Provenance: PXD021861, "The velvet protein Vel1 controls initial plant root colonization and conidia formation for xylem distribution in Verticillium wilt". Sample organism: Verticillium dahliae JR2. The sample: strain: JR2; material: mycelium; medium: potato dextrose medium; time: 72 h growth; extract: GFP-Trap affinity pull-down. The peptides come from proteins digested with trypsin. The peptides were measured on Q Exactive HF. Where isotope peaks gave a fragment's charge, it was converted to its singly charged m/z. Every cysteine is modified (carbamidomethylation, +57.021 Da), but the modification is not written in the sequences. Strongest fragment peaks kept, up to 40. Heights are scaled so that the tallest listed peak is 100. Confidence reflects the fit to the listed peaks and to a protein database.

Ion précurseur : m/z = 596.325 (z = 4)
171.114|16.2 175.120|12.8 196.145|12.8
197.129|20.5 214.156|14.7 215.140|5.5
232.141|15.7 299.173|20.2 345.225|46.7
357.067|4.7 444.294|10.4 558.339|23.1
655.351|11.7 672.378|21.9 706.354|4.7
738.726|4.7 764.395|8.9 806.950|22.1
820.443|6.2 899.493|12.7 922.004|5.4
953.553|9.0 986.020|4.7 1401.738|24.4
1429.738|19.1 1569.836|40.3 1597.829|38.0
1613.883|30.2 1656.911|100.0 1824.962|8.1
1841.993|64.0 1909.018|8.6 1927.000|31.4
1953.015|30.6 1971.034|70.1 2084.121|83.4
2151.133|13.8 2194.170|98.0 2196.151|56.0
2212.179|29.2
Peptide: unassigned